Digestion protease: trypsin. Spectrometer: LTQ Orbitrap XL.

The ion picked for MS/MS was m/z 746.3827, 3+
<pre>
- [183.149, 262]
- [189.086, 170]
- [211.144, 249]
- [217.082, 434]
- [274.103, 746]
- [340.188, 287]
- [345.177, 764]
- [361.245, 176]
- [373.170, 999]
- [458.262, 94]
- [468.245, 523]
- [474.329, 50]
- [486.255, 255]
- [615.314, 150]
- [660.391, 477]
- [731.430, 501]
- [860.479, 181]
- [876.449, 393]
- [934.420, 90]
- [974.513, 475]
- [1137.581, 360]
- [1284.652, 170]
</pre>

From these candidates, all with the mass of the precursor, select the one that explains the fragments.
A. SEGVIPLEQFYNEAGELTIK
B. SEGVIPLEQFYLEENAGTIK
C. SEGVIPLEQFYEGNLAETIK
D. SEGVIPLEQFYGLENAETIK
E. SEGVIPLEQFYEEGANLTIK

Final answer: A, SEGVIPLEQFYNEAGELTIK. Matched b and y ions stand at 13 for A, 9 for B, 9 for C, 9 for D and 10 for E.

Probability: 0.99
Fragment ions: int IP-CO at 183.149, a2 at 189.086, int IP at 211.144, b2 at 217.082, b3 at 274.103, int PLE at 340.188, a4 at 345.177, y3 at 361.245, b4 at 373.170, a5 at 458.262, b5-H2O at 468.245, y4 at 474.329, b5 at 486.255, int PLEQF at 615.314, y6 at 660.391, y7 at 731.430, y8 at 860.479, y15²⁺ at 876.449, y9 at 974.513, y10 at 1137.581, y11 at 1284.652